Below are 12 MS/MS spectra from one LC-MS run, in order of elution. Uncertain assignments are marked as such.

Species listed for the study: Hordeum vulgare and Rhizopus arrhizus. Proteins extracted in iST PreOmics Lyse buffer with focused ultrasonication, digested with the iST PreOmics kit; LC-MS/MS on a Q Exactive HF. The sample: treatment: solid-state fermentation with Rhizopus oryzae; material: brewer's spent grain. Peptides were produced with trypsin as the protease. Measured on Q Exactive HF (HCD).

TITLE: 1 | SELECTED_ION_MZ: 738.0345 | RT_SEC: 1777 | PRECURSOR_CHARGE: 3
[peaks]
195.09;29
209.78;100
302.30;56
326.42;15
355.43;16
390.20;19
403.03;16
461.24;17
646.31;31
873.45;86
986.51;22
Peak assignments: 195.09 = b2 | 390.20 = y3 | 461.24 = y4 | 646.31 = y6 | 873.45 = y9
ID: GHLDNISNNM[+15.9949]LIGAVNAANEK with an M+1 precursor - 0.90
Elemental formula: C91H151N29O33S | Theoretical neutral mass: 2210.0750 Da

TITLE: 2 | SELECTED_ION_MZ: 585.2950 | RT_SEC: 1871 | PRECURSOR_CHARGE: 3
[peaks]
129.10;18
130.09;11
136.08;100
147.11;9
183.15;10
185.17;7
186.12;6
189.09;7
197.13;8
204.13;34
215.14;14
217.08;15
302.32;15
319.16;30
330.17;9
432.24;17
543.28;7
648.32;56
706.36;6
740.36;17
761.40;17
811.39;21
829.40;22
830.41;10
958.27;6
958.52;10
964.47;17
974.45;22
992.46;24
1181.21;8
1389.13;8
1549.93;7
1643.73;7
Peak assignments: 129.10 = y1-H2O | 130.09 = y1-NH3 | 136.08 = immonium Y | 147.11 = y1 | 186.12 = y2-H2O | 189.09 = internal SE-CO | 204.13 = y2 | 215.14 = a2 | 217.08 = internal SE | 319.16 = y3 | 330.17 = internal ISE | 432.24 = y4 | 543.28 = y5-H2O | 648.32 = y6 | 740.36 = b6-H2O | 761.40 = y7 | 811.39 = b7-H2O | 829.40 = b7 | 964.47 = a8 | 974.45 = b8-H2O | 992.46 = b8
ID: ELTREEAYISELDGK with an M+1 precursor - 0.99
Elemental formula: C75H121N19O29 | Theoretical neutral mass: 1751.8578 Da

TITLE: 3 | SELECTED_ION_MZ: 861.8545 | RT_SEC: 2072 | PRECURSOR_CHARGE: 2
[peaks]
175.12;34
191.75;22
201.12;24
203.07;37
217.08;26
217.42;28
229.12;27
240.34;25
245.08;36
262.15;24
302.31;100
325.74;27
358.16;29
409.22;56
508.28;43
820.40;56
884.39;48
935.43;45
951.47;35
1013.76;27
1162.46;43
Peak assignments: 175.12 = y1 | 203.07 = b2 | 262.15 = y2 | 358.16 = internal IDE | 409.22 = y3 | 508.28 = y4 | 820.40 = y8-CH4SO | 884.39 = y8 | 935.43 = y9-CH4SO | 1162.46 = y10
ID: SDIDEYDGGM[+15.9949]DVFSR with an M+1 precursor - 0.99
Elemental formula: C71H104N18O30S | Theoretical neutral mass: 1720.6886 Da

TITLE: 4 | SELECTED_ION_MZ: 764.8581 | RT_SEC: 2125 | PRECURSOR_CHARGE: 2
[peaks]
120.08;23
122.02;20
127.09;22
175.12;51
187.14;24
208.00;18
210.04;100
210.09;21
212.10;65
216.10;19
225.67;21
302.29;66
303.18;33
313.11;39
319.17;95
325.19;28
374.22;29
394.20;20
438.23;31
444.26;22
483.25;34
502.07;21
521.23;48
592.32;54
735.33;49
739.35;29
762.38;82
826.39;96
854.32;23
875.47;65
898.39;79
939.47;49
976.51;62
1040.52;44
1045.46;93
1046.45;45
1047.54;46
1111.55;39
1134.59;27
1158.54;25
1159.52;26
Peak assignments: 120.08 = immonium F | 175.12 = y1 | 319.17 = y3 | 325.19 = internal PNL | 483.25 = b5 | 521.23 = y5 | 735.33 = y7 | 898.39 = y8 | 1045.46 = y9 | 1158.54 = y10
ID: TGPNLFYVDSDGSR with an M+1 precursor - 0.99
Elemental formula: C66H98N18O24 | Theoretical neutral mass: 1526.7001 Da

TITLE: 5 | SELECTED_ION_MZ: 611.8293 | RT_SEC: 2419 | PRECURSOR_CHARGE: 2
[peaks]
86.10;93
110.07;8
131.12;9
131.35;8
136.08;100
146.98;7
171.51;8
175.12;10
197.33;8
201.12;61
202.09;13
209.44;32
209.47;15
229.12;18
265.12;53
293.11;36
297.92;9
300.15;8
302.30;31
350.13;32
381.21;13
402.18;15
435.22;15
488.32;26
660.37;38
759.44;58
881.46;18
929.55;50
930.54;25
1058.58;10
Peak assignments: 86.10 = immonium L/I | 136.08 = immonium Y | 175.12 = y1 | 201.12 = internal IS | 229.12 = internal DL | 265.12 = a2 | 293.11 = b2 | 300.15 = internal EGL | 350.13 = b3 | 488.32 = y4 | 660.37 = y6 | 759.44 = y7 | 929.55 = y9 | 1058.58 = y10
ID: YEGLVGDLISR with an M+1 precursor - 0.99
Elemental formula: C54H88N14O18 | Theoretical neutral mass: 1220.6401 Da

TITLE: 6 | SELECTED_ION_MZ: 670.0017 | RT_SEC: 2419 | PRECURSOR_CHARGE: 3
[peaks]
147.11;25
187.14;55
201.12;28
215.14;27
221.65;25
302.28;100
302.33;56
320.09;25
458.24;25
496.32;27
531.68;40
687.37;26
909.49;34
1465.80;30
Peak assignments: 147.11 = y1 | 201.12 = y2-NH3 | 458.24 = b5 | 687.37 = y6
ID: FGPGVTSEIGM[+15.9949]DLNNIQAK with an M+1 precursor - 0.60

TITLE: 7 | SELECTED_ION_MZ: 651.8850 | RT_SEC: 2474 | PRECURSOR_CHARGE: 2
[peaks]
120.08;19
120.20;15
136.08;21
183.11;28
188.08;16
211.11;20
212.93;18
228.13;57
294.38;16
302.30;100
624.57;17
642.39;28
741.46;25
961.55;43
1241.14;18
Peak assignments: 136.08 = immonium Y | 211.11 = b2-NH3 | 228.13 = b2 | 642.39 = y6 | 741.46 = y7 | 961.55 = y9
ID: LNLGYVTGVIPR with an M+1 precursor - 0.45; or LNIGYVTGVIPR with an M+1 precursor - 0.45
The sequence fits with Ile and with Leu.

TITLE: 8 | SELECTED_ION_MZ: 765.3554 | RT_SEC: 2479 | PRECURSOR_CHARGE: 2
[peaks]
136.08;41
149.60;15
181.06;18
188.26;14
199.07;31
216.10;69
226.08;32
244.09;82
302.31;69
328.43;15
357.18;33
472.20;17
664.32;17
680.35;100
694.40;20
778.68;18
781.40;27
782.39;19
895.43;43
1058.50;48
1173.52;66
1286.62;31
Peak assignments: 136.08 = immonium Y | 216.10 = a2 | 226.08 = b2-H2O | 244.09 = b2 | 357.18 = b3 | 472.20 = b4 | 680.35 = y6 | 781.40 = y7 | 895.43 = y8 | 1058.50 = y9 | 1173.52 = y10 | 1286.62 = y11
ID: NELDYNTPFGGFR - 0.99
Elemental formula: C69H96N18O22 | Theoretical neutral mass: 1528.6947 Da

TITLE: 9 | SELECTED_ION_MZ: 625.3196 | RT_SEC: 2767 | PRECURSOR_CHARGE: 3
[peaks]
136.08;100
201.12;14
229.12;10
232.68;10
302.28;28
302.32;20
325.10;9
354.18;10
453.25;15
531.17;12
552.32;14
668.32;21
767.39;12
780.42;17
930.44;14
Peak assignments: 136.08 = immonium Y | 453.25 = b4 | 552.32 = b5 | 668.32 = y5 | 767.39 = y6 | 780.42 = b7 | 930.44 = y7
ID: VPQQVLDYYVEQYTK with an M+1 precursor - 0.90
Elemental formula: C87H129N19O27 | Theoretical neutral mass: 1871.9305 Da

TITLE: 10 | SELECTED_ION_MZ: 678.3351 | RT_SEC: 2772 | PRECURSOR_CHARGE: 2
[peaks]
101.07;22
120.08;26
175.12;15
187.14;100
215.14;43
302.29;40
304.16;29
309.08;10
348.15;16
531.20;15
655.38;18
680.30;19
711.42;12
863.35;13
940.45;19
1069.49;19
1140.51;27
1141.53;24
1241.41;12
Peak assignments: 120.08 = immonium F | 175.12 = y1 | 187.14 = a2 | 215.14 = b2 | 304.16 = y2 | 348.15 = internal AEF | 680.30 = y5 | 940.45 = y7 | 1069.49 = y8
ID: TLAEFLFNDER with an M+1 precursor - 0.99
Elemental formula: C61H91N15O20 | Theoretical neutral mass: 1353.6565 Da

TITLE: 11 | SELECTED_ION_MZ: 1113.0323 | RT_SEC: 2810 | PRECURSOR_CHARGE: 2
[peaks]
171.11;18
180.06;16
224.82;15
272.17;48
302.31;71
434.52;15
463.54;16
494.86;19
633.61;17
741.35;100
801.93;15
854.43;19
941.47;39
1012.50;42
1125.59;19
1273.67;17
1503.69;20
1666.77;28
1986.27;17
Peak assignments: 171.11 = b2 | 272.17 = y2 | 741.35 = y6 | 854.43 = y7 | 941.47 = y8 | 1012.50 = y9 | 1125.59 = y10
ID: AVESATYDDFLASLPENEPR with an M+1 precursor - 0.90
Elemental formula: C97H146N24O36 | Theoretical neutral mass: 2223.0332 Da

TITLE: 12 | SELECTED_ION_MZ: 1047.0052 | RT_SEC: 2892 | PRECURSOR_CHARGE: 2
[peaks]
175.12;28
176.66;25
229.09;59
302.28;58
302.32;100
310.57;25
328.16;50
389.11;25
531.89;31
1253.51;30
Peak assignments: 175.12 = y1 | 229.09 = b2 | 328.16 = b3 | 1253.51 = y11
ID: NNVAVDIINFGEEAENTSR with an M+1 precursor - 0.60